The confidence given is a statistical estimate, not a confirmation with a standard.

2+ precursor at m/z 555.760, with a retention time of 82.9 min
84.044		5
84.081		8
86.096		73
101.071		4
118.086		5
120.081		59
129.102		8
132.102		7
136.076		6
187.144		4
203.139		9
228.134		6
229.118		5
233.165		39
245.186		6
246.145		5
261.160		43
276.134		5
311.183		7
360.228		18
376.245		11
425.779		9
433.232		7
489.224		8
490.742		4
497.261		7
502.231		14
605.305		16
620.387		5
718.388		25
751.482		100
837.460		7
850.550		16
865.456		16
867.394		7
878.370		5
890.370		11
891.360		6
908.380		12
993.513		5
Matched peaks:
203.14,y2
261.16,b2
908.38,b8
890.37,b8-H2O
891.36,b8-NH3
233.17,a2
229.12,internal LD
84.04,imm(E-H2O)
86.10,imm(L/I)
120.08,imm(F)
Assignment: FLDGNEMTLA
P(correct): 60%
Close rivals: anything else (40%)
Precursor neutral mass: 1109.505 Da

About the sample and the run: The sample material stems from Homo sapiens. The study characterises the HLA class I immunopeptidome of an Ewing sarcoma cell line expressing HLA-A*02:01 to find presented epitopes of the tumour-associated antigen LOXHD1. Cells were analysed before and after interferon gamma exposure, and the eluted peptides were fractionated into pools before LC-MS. Recorded for this sample: run type: fraction series; strain: SK-N-MC expressing HLA-A*02:01; material: cells; health: Ewing sarcoma; treatment: interferon gamma; dose: 100 IU/mL; time: 24 h; extract: HLA class I peptides (bb7.2 immunoprecipitation); fraction: 1. No protease was added before measurement. Spectra were acquired by HCD fragmentation; the instrument was Orbitrap Fusion.